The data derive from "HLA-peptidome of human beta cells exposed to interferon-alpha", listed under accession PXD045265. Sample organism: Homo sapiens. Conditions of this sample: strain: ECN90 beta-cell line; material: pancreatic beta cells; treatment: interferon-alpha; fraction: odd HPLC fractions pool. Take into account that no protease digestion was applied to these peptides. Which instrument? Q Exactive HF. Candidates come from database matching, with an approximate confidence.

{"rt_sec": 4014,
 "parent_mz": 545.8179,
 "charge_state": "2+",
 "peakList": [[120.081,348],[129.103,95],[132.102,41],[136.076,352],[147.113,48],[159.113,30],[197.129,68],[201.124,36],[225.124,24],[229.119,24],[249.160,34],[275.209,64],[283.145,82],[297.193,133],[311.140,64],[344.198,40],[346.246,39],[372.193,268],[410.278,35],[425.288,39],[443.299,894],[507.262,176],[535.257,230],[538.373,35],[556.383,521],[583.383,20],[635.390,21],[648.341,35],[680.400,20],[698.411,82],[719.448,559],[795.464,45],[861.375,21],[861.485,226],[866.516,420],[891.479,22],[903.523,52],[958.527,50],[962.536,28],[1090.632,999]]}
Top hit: (pyro)-QLFYLPAKK - high
Monoisotopic mass: 1089.6223 Da; Source protein: Mortality factor 4-like protein 1 (MORF4L1, Q9UBU8); Organism: Homo sapiens; Precursor neutral mass: 1089.621 Da; Order taken from the database: Q1-L2
Fragment ions: 147.11 y1, 275.21 y2, 346.25 y3, 443.30 y4, 556.38 y5, 719.45 y6, 866.52 y7, 225.12 b2, 372.19 b3, 535.26 b4, 648.34 b5, 129.10 y1-H2O, 425.29 y4-H2O, 197.13 a2, 344.20 a3, 507.26 a4, 1090.63 precursor, 283.15 internal FY-CO, 297.19 internal PAK, 311.14 internal FY, 410.28 internal LPAK, 120.08 F immonium, 136.08 Y immonium